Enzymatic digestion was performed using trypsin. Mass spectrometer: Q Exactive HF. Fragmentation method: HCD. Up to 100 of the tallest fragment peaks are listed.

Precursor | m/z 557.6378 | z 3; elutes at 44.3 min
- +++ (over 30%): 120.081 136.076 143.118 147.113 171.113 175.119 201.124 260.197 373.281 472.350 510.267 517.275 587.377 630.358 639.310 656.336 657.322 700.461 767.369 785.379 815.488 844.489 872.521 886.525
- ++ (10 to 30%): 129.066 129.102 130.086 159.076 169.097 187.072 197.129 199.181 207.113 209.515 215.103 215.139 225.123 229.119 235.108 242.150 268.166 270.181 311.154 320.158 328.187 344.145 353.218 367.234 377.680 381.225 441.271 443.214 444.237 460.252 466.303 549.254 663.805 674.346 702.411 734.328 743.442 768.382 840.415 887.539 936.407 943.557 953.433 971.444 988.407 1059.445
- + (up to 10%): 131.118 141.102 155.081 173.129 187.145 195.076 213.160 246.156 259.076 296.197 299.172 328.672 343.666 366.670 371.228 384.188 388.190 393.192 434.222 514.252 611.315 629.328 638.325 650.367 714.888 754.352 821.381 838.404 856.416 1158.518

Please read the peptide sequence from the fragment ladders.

Precursor at m/z 557.6378 and 3+, hence neutral mass 1669.892 Da.

y ions, from the C-terminus, starting at water plus a proton (19.018):
y1 147.113: +128.095 = K
y2 260.197: +113.084 = L/I
y3 373.281: +113.084 = L/I
y4 472.350: +99.069 = V
y5 587.377: +115.027 = D
y6 700.461: +113.084 = L/I
y7 815.488: +115.027 = D
y8 886.525: +71.037 = A
The gap from the last y ion to the whole peptide (MH+) is 784.37, which corresponds to residues not identified by this step

b-ion series, N-terminus onward, starting at 1.007 (a proton):
b? 657.322: +656.315 = residues not identified by this step
b? 785.379: +128.057 = Q
b? 856.416: +71.037 = A
b? 971.444: +115.028 = D

Sequence with mass gaps: <gap 656.315>QADLDVLLK. Leu and Ile weigh the same, so both are written L.

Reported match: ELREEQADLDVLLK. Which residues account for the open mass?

ELREE accounts for the 656.315 gap (calc. 656.313).
The peptide's calculated mass is 1669.889 Da.

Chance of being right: 99%
Fragment ions: y1-H2O (129.10) | y1-NH3 (130.09) | y1 (147.11) | y3^2 (187.15) | a2 (215.14) | b2-H2O (225.12) | y2 (260.20) | b5-H2O^2 (320.16) | internal LDV (328.19) | internal DLD (344.15) | y3 (373.28) | b3-H2O (381.23) | b6-H2O^2 (384.19) | b6^2 (393.19) | internal LDVL (441.27) | internal DLDV (443.21) | y4 (472.35) | b4-H2O (510.27) | y5 (587.38) | a5 (629.33) | b5-H2O (639.31) | b5 (657.32) | y6 (700.46) | y12^2 (714.89) | b6-H2O (767.37) | b6 (785.38) | y7 (815.49) | b7-H2O (838.40) | b7 (856.42) | y8 (886.53) | b8-H2O (953.43) | b8 (971.44)